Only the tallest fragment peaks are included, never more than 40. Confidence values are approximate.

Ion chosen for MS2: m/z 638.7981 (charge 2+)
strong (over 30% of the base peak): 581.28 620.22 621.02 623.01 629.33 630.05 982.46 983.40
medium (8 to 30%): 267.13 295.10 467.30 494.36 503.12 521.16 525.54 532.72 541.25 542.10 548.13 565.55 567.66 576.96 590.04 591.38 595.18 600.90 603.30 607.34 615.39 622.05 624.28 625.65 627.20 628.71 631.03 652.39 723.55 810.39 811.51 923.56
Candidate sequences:
  FFGDSAASM(+31.99)AIK - very likely, 85%
  anything else - long shot, 15%
Monoisotopic mass: 1275.5805 Da
Explained intensity: 35%
Backbone bonds with an ion: 7 of 11
Fragment assignments: 630.05 p-H2O++, 982.46 y10, 581.28 y5, 983.40 y10 isotope, 267.13 a2, 607.34 b6-H2O, 652.39 y6, 295.10 b2, 494.36 y4, 565.55 y11++, 810.39 y8, 467.30 b4, 723.55 y7

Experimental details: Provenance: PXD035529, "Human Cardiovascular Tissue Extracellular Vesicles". Conditions of this sample: organism: Homo sapiens; material: carotid artery tissue extracellular vesicles. Protein cleavage by trypsin. Instrument: Orbitrap Fusion Lumos, CID. The fragment scans are low resolution (about ±0.5 m/z).